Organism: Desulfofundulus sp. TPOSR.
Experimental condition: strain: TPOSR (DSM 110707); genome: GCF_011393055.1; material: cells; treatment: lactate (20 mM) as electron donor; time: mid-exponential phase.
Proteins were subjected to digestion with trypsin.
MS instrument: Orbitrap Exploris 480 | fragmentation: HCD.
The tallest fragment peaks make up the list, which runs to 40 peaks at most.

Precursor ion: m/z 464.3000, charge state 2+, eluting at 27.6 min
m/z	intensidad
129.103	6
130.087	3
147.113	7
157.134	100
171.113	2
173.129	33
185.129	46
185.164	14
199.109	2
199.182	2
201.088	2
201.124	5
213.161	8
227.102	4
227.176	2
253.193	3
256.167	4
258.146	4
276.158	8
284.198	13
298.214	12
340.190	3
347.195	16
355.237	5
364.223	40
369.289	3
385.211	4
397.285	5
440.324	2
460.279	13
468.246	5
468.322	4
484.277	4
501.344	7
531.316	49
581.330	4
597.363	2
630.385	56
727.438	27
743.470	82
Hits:
* AILVALAEK	0.99
Mass error: +5.8 ppm; Bond coverage: 7 of 8; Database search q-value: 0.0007
Assignments:
mz,ion
147.113,y1
276.158,y2
347.195,y3
460.279,y4
531.316,y5
630.385,y6
743.470,y7
185.129,b2
298.214,b3
397.285,b4
468.322,b5
129.103,y1-H2O
130.087,y1-NH3
258.146,y2-H2O
157.134,a2
369.289,a4
440.324,a5
171.113,int(VA)
185.164,int(LV-CO)
199.182,int(IL-CO)
201.088,int(AE)
213.161,int(LV)
227.176,int(IL)
256.167,int(ALA)
284.198,int(LVA)
355.237,int(VALA)
385.211,int(ALAE)